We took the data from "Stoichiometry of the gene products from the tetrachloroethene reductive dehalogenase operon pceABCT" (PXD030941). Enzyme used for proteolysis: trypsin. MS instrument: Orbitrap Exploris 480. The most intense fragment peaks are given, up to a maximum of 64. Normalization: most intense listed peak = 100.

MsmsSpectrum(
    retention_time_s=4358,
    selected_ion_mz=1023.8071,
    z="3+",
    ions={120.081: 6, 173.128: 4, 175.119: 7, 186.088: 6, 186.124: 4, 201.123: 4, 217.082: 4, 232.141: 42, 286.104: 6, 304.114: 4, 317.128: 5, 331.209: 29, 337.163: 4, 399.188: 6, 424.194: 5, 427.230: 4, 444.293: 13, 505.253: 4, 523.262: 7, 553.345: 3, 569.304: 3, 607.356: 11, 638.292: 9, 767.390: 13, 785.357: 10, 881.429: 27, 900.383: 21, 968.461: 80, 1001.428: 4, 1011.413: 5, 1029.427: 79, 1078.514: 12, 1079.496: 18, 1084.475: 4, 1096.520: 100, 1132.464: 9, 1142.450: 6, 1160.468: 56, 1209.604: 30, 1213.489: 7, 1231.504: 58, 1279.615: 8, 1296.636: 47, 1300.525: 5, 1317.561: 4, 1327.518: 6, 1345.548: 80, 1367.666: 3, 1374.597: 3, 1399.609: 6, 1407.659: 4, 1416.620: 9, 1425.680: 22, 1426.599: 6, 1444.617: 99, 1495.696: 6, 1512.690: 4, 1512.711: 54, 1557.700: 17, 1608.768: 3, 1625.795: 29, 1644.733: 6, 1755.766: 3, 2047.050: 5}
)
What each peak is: 120.081 (immonium F), 173.128 (internal-LS-CO), 175.119 (y1), 186.088 (internal-AN), 201.123 (internal-LS), 217.082 (internal-SE), 232.141 (y2), 286.104 (internal-SES-H2O), 304.114 (internal-SES), 317.128 (internal-MAN), 331.209 (y3), 337.163 (b4), 424.194 (b5), 444.293 (y4), 505.253 (b6-H2O), 523.262 (b6), 607.356 (y5), 638.292 (b7), 767.390 (y6), 785.357 (b8), 881.429 (y7), 900.383 (b9), 968.461 (y8), 1001.428 (a10), 1011.413 (b10-H2O), 1029.427 (b10), 1078.514 (y9-H2O), 1079.496 (y9-NH3), 1096.520 (y9), 1142.450 (b11-H2O), 1160.468 (b11), 1209.604 (y10), 1213.489 (b12-H2O), 1231.504 (b12), 1279.615 (y11-NH3), 1296.636 (y11), 1317.561 (a13), 1345.548 (b13), 1407.659 (y12-H2O), 1416.620 (a14), 1425.680 (y12), 1426.599 (b14-H2O), 1444.617 (b14), 1495.696 (y13-NH3), 1512.711 (y13), 1557.700 (b15), 1608.768 (y14-NH3), 1625.795 (y14), 1644.733 (b16), 1755.766 (b17-H2O)
Sequence: AAGHSVDFDEMANVLSESIQSNC[+57.0215]YIVGR
Est. probability: 99%
Modified residues: carbamidomethylation on C23 | Calculated monoisotopic mass: 3068.3968 Da | Explained intensity: 94% | Residues the ladder does not order: A1-H4